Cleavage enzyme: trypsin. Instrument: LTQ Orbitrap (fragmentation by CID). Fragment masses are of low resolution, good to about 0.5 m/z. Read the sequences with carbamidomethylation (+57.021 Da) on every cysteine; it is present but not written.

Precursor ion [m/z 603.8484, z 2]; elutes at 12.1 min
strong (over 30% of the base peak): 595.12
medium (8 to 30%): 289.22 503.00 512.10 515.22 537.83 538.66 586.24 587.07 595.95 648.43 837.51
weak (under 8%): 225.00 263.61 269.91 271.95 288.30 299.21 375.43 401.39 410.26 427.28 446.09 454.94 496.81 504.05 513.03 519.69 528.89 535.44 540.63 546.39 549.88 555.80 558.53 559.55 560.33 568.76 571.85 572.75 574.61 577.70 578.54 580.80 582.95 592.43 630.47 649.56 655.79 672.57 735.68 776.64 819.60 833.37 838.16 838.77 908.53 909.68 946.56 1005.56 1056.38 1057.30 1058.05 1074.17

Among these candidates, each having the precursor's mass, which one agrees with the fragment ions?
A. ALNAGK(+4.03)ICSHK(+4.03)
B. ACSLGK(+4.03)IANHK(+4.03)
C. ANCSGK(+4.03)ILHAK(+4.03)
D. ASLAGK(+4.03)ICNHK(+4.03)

A

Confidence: confident, 99%
Labelled peaks: {"y2": 288.30, "b3": 299.21, "b5": 427.28, "y9-H2O++": 503.00, "y9++": 512.10, "parent-H2O++": 595.12, "y5": 648.43, "y5 M+1": 649.56, "b7": 672.57, "y7": 837.51, "y8": 908.53, "y8 M+1": 909.68, "y9-NH3": 1005.56}